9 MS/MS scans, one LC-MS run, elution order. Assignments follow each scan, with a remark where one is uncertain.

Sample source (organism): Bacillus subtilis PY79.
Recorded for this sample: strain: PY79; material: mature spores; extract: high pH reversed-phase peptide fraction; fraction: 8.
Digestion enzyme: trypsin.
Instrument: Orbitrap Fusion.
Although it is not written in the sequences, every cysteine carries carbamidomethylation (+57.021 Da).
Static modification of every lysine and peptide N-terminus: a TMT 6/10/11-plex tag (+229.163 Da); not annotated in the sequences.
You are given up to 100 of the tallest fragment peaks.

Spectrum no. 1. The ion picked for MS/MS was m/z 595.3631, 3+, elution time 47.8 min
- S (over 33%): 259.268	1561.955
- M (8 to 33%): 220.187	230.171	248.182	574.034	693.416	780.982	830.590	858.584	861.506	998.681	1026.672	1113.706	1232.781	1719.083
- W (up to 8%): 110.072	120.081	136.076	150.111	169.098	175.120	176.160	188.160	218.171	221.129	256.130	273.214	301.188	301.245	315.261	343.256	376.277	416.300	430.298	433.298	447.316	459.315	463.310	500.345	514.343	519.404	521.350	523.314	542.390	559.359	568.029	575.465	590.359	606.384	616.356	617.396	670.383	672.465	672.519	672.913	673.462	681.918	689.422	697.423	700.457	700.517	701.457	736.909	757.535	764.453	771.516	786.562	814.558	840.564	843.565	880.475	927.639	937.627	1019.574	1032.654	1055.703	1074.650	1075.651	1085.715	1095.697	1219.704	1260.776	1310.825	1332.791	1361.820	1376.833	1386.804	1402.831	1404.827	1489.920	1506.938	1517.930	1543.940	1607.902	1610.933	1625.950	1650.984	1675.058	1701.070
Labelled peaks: 120.081: immonium F, 230.171: whole tag, 315.261: a1, 343.256: b1, 376.277: y1, 459.315: y2-CH4SO, 523.314: y2, 606.384: y3-CH4SO, 670.383: y3, 672.519: a2, 693.416: y4-CH4SO, 700.517: b2, 757.535: b3, 764.453: y5-CH4SO, 830.590: a4, 858.584: b4, 861.506: y6-CH4SO, 937.627: b5-H2O, 998.681: a6, 1019.574: y8-CH4SO, 1026.672: b6, 1085.715: a7, 1095.697: b7-H2O, 1113.706: b7, 1232.781: a8, 1260.776: b8, 1376.833: y9-CH4SO
Candidate sequences:
1. LKGTPASFM(+15.99)K at M+1 (prob. 0.90)
Formula: C73[13C]12H142N15[15N]3O20S
Cleavages seen: 8 of 9
Order not shown by the fragments: P5-A6

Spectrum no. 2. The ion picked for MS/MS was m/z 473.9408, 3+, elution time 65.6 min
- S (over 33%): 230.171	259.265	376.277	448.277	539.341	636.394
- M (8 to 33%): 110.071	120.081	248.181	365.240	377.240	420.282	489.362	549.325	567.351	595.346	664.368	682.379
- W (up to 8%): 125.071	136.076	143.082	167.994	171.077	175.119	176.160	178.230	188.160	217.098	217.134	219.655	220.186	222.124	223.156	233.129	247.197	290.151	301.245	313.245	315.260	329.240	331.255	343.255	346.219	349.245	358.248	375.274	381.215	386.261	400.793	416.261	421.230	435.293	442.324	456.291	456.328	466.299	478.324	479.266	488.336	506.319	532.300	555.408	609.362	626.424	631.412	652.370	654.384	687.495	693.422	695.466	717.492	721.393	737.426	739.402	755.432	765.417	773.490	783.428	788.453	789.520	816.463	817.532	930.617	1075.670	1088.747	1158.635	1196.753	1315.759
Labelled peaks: 120.081: immonium F, 136.076: immonium Y, 230.171: whole tag, 349.245: a1, 376.277: y1, 377.240: b1, 420.282: a2, 448.277: b2, 539.341: y2, 567.351: a3, 595.346: b3, 636.394: y3, 654.384: a4, 664.368: b4-H2O, 682.379: b4, 755.432: a5, 765.417: b5-H2O, 783.428: b5
Candidate sequences:
1. FAFSTPYK at M+1 (prob. 0.99)
Formula: C64[13C]8H105N11[15N]2O16
Cleavages seen: 7 of 7
Order not shown by the fragments: none

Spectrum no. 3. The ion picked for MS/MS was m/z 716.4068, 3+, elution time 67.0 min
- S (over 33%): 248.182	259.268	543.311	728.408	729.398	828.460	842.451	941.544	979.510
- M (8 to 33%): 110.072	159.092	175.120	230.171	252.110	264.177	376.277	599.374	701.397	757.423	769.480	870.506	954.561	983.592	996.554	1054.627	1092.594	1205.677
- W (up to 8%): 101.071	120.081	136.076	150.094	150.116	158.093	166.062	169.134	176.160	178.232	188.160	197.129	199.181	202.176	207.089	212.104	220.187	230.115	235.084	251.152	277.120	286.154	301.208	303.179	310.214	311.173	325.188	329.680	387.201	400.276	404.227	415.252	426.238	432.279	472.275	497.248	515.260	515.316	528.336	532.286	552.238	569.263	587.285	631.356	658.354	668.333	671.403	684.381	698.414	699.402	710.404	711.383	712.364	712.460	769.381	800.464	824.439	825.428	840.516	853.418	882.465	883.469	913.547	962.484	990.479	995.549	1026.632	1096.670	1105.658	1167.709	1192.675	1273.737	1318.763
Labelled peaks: 110.072: immonium H, 158.093: y1-NH3, 175.120: y1, 230.171: whole tag, 301.208: b1, 400.276: b2, 528.336: b4, 552.238: y4-NH3, 569.263: y4, 599.374: b5, 668.333: y5, 712.460: b6, 769.381: y6, 769.480: b7, 840.516: b8, 882.465: y7, 883.469: y7 iso1, 954.561: b9, 995.549: y8, 996.554: y8 iso1
Candidate sequences:
1. AVGAAIGANPVLITVPCHR at M+2 (prob. 0.80)
2. AVGAAIGAN(+0.98)PVLITVPCHR at M+1 (prob. 0.05)
Either deamidation, or the instrument picked a heavier isotope.

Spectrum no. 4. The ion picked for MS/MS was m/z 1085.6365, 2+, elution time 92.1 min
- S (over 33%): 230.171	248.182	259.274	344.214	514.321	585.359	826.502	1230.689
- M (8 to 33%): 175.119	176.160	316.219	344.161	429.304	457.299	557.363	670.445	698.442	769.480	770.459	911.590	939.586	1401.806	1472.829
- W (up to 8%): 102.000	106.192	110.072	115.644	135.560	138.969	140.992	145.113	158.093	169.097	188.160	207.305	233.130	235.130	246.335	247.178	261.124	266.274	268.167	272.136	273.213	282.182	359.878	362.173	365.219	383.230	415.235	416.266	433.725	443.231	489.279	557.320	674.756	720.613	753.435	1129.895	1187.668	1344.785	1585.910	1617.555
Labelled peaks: 158.093: y1-NH3, 169.097: internal PA, 175.119: y1, 230.171: whole tag, 233.130: internal PY-CO, 261.124: internal PY, 268.167: internal GLP, 272.136: y2-NH3, 282.182: internal PAI, 316.219: a1, 344.161: internal PYT-H2O, 344.214: b1, 362.173: internal PYT, 383.230: internal PAIT, 429.304: a2, 457.299: b2, 489.279: y4, 514.321: b3, 557.363: a4, 585.359: b4, 670.445: a5, 698.442: b5, 753.435: y7-NH3, 769.480: b6, 770.459: y7, 826.502: b7, 911.590: a8, 939.586: b8, 1230.689: y11
Candidate sequences:
1. NIGALAGLPYTVPAITVNR at M+1 (prob. 0.99)
Formula: C96[13C]4H166N25[15N]O27
Cleavages seen: 11 of 18
Order not shown by the fragments: P9-V12, P13-I15, T16-N18

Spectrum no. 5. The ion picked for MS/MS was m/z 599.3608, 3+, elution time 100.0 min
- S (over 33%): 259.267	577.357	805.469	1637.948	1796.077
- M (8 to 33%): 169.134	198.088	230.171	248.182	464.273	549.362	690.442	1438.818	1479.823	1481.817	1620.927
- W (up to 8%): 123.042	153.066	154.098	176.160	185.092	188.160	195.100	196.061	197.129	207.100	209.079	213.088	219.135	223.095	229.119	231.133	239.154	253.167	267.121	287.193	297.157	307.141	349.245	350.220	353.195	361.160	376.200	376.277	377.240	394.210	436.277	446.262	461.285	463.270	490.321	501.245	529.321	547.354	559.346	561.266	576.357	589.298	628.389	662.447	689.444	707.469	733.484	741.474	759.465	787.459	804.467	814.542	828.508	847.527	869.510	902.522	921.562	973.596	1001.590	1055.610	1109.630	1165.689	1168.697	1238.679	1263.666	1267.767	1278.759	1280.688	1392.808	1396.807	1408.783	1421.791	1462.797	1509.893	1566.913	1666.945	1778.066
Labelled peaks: no assignments
Candidate sequences: unknown

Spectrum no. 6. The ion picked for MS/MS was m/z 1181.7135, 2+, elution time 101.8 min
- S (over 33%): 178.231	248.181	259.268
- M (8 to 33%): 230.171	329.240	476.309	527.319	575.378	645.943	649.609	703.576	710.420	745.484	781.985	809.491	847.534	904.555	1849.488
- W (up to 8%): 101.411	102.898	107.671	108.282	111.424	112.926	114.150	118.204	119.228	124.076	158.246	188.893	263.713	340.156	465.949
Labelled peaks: 230.171: whole tag, 329.240: b1, 476.309: b2, 575.378: b3, 745.484: b5
Candidate sequences:
1. VFVVATGALLSPTMIQQK at M+1 (prob. 0.35)

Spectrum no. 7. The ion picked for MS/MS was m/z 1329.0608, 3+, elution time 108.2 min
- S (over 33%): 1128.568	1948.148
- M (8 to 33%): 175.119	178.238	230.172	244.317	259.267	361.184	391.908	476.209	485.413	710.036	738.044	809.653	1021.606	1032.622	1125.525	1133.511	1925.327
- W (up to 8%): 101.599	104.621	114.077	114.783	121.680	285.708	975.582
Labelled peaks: 175.119: y1, 230.172: whole tag, 361.184: y3, 476.209: y4, 1021.606: b6, 1128.568: y10, 1948.148: b12
Candidate sequences:
1. IFFIRDPLKFPDLVHAFQPDPVTNIQDGER at M+2 (prob. 0.60)

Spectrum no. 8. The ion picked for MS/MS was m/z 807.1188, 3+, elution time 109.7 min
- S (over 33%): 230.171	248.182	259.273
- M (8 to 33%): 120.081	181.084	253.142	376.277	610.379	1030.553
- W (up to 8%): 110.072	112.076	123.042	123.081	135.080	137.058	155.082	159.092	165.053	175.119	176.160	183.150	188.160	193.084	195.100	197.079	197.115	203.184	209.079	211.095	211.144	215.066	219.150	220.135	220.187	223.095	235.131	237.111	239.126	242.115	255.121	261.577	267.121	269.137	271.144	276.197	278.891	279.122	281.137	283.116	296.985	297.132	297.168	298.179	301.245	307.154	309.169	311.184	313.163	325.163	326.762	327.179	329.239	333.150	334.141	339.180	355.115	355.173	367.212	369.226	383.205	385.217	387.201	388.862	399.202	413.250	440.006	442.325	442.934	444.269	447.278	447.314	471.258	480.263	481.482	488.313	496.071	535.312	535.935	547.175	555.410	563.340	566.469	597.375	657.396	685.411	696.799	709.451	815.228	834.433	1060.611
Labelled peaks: 120.081: immonium F, 159.092: immonium W, 230.171: whole tag, 376.277: y1, 447.314: y2, 610.379: y3, 657.396: b3, 709.451: y4, 1030.553: b7
Candidate sequences:
1. QWITNSAFADVFVVYAK at M+2 (prob. 0.55)

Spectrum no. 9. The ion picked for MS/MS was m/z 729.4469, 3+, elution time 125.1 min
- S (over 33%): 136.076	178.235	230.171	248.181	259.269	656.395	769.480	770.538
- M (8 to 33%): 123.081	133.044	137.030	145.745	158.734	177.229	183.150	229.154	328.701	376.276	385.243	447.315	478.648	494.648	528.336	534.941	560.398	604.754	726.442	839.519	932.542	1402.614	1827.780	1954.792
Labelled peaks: 136.076: immonium Y, 230.171: whole tag, 376.276: y1, 447.315: y2, 528.336: b4, 560.398: y3, 656.395: b5, 769.480: b6, 770.538: y5, 932.542: b7
Candidate sequences:
1. GGAIQIYLEAVAPLIAK at M+1 (prob. 0.99)
Formula: C97[13C]8H175N21[15N]2O26
Cleavages seen: 8 of 16
Order not shown by the fragments: G1-I4, L8-A12, P13-L14